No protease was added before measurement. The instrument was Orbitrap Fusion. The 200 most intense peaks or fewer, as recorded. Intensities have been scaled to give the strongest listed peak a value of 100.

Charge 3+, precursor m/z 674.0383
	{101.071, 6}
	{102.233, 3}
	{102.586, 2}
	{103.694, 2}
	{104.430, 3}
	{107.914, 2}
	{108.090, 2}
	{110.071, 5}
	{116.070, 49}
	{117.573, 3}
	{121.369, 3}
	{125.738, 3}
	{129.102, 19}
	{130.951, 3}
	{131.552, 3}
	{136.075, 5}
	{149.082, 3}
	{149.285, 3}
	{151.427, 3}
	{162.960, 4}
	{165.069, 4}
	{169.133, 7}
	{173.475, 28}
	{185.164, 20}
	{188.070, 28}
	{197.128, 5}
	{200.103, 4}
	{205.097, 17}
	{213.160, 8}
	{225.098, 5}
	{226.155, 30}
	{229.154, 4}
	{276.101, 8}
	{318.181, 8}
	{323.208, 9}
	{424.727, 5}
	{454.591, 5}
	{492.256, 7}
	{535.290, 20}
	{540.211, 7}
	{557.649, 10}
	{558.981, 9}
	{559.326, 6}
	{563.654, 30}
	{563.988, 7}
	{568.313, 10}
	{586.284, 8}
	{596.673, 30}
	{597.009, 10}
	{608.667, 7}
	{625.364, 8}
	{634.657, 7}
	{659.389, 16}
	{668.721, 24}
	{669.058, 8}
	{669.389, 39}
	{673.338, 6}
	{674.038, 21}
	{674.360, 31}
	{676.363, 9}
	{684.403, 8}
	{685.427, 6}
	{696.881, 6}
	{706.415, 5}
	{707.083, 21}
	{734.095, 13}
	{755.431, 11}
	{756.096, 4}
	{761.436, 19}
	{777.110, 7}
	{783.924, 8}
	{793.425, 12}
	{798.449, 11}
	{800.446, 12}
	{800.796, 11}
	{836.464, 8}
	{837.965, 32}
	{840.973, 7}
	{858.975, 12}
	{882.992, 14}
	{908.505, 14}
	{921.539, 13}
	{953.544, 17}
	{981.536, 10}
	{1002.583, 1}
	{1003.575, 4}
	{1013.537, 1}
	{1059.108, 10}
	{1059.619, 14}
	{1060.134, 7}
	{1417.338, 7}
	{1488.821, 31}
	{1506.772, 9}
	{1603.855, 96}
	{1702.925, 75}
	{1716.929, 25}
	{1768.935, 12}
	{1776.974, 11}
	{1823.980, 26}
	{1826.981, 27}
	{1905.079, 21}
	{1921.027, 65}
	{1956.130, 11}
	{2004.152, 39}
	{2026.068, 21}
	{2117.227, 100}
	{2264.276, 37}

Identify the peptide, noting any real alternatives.
VPSHAVVARTVGGKEDVIW
Chance of being right: 99%

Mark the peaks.
110.071 immonium H, 169.133 a2, 197.128 b2, 205.097 y1, 318.181 y2, 492.256 b5, 559.326 b11^2, 608.667 y17^3, 674.038 p^3, 761.436 b8, 793.425 b16-18^2, 800.446 y15^2, 908.505 b18^2, 1488.821 b15, 1603.855 b16, 1702.925 b17, 1823.980 y17, 1921.027 y18